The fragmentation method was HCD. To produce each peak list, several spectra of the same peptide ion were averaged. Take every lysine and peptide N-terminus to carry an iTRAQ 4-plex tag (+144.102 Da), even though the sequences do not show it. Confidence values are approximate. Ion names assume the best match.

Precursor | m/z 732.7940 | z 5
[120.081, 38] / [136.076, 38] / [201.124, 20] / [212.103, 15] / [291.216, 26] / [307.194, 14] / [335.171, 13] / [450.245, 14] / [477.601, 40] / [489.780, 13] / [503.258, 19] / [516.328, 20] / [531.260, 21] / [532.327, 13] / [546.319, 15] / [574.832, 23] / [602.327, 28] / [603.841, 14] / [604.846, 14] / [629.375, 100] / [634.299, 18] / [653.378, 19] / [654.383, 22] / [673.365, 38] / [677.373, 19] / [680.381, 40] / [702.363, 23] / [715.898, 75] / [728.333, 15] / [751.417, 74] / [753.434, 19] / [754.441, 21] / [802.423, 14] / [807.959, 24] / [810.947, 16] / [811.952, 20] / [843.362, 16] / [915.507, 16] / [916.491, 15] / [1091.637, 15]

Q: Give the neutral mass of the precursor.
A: Take the m/z, subtract 1.00728, multiply what remains by 5, and you get 3658.934 Da.

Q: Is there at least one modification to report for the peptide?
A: Yes, it bears phosphorylation on T26.

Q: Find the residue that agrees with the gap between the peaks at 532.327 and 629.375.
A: Spacing 97.048 -> proline (P), residue mass 97.053.

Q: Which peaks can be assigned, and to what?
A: 291.216: y1 +K; 532.327: y4 +PGS; 629.375: y5 +P; 531.260: y9++; 702.363: y12++ +VSR; 802.423: y14++ +SL; 489.780: b6++; 1091.637: b7 +L; 546.319: b7++; 574.832: b8++ +G; 680.381: b10++ +PN; 715.898: b11++ +A; 751.417: b12++ +A; 807.959: b13++ +L; 603.841: y11-H3PO4++; 653.378: y12-H3PO4++; 753.434: y14-H3PO4++; 810.947: y15-H3PO4++; 201.124: int(SL); 212.103: int(PN); 120.081: immonium F

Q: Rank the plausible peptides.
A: KTPESFLGPNAALVDLDSLVSRPGPT[Phospho]PPGSK
Confidence: probable
Other candidates: KTPESFLGPNAALVDLDSLVS[Phospho]RPGPTPPGSK, outside chance
The doubt is over which residue is modified.

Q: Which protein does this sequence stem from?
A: Epsin-1 (Epn1, Q80VP1), residues 468 to 498.